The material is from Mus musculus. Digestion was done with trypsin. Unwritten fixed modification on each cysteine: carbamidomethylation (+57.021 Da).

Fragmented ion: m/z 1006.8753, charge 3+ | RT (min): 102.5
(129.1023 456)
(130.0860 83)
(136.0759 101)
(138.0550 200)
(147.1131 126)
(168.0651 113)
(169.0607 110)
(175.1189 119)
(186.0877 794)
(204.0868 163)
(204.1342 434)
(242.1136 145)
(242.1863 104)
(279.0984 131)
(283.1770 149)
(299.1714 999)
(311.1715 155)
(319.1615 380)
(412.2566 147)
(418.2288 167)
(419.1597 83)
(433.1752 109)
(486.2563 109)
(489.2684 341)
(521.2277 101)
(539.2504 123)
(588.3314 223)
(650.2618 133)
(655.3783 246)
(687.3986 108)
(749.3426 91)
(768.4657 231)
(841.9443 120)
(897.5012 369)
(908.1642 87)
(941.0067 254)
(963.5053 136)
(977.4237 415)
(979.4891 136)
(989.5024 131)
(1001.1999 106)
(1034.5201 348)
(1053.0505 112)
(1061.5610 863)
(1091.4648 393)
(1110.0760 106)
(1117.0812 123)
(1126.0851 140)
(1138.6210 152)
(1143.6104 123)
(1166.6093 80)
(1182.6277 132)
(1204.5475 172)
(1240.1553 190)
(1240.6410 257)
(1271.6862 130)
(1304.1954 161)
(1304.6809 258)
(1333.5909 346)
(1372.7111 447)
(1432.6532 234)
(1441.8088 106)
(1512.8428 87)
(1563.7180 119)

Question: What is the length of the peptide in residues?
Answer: Peptide length = 30 residues.

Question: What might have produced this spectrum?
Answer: GQIIKDIEPGSPAEAAGLKNNDLVVAVN[Deamidated]GK
Match confidence: confident, 99%

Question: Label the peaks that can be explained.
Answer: b3 = 299.1714; y22(2+) = 1061.5610; b2 = 186.0877; y1-H2O = 129.1023; y2 = 204.1342; y3 = 319.1615; b8 = 897.5012; y5 = 489.2684; y19(2+) = 941.0067; b6 = 655.3783; b7 = 768.4657; y6 = 588.3314; y25(2+) = 1240.1553; y4 = 418.2288; y26(2+) = 1304.1954; b11 = 1138.6210; b4 = 412.2566; int. PGS = 242.1136; y23(2+) = 1126.0851; y24(2+) = 1182.6277; y12 = 1271.6862; y1 = 147.1131; int. PGSPAE = 539.2504; y23-H2O(2+) = 1117.0812; y11 = 1143.6104; y22-NH3(2+) = 1053.0505; b2-NH3 = 169.0607; int. KDIE = 486.2563; y7 = 687.3986; prec-NH3(3+) = 1001.1999; y14 = 1441.8088; b22(2+) = 1110.0760; int. IK = 242.1863; y15 = 1512.8428; y1-NH3 = 130.0860; b23(2+) = 1166.6093